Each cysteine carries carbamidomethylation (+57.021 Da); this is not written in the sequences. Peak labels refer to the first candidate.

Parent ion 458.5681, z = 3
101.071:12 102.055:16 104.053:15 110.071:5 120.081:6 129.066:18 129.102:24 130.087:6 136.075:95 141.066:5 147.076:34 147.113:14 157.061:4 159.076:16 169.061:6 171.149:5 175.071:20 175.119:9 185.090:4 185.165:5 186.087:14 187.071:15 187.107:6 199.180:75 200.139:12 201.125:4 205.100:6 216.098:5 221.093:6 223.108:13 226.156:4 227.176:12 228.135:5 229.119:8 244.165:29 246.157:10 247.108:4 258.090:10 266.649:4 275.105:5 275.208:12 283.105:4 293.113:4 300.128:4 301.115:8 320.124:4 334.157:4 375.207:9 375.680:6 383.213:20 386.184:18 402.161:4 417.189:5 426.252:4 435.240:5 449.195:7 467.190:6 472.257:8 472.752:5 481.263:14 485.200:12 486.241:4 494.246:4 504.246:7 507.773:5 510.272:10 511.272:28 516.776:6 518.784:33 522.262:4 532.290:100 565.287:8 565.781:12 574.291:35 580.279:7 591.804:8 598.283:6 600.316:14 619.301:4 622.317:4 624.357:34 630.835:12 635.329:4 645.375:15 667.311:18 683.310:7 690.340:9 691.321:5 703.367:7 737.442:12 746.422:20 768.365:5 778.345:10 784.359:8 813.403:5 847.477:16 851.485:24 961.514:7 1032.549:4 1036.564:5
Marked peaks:
175.119  y1
246.157  y2
383.213  y3
511.272  y4
624.357  y5
737.442  y6
851.485  y7
1036.564  y9
518.784  y9 2+
600.316  y10 2+
175.071  b2
494.246  y4-NH3
510.272  y9-NH3 2+
591.804  y10-NH3 2+
157.061  b2-H2O
320.124  b3-H2O
147.076  a2
300.128  int. GQN
101.071  imm(Q)
110.071  imm(H)
136.075  imm(Y)
Likeliest peptide: SSYGQNLLQHAR [very high]
Molecular formula: C58H92N20O19 | Theoretical neutral mass: 1372.6848 Da | Precursor mass error: -1.7 ppm | Share of listed intensity explained: 31% | Backbone bonds with an ion: 9 of 11 | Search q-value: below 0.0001 | Neutral mass: 1372.682 Da | Order not fixed by the main ion series: G4-Q5
Probably co-isolated: LIDANTTIPCKK (3+), giving y1 147.113, b2 227.176, y2 275.208, y3 435.240, y4 532.290, y5 645.375, y6 746.422, y8 961.514, y9 1032.549

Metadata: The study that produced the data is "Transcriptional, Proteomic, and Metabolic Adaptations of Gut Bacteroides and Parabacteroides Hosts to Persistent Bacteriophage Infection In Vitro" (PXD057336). The sample was digested using trypsin. The mass spectrometer used was Orbitrap Exploris 480, with HCD as the fragmentation method.